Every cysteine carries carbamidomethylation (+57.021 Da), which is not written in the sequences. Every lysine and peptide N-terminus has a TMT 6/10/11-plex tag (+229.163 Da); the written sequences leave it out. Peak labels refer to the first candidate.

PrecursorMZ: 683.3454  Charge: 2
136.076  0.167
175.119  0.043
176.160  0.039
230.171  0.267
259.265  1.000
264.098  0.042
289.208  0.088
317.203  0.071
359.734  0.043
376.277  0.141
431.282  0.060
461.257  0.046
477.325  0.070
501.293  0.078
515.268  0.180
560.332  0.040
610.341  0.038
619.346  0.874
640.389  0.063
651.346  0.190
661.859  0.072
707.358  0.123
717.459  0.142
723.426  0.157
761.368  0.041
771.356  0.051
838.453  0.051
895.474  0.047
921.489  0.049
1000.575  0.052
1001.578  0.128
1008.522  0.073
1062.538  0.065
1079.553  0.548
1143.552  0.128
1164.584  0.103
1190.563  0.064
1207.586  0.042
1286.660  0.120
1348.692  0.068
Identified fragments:
- imm Y, 136.076
- whole tag, 230.171
- a1, 289.208
- b1, 317.203
- y1, 376.277
- y2, 477.325
- b3-CH4SO, 515.268
- y3, 640.389
- p-CH4SO++, 651.346
- y4-CH4SO, 723.426
- y5-CH4SO, 838.453
ID: SM(ox)DM(ox)YTK, probability 0.90
PTMs: oxidation on M2 and oxidation on M4 | Bonds covered: 4 of 6 | Neutral mass: 1364.676 Da | Order taken from the database: M2-M4

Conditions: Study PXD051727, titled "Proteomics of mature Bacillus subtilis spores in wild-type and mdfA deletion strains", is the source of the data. The sample derives from Bacillus subtilis PY79. Sample conditions: strain: PY79; material: mature spores; extract: high pH reversed-phase peptide fraction; fraction: 2. Digestion protease: trypsin. Acquisition instrument: Orbitrap Fusion.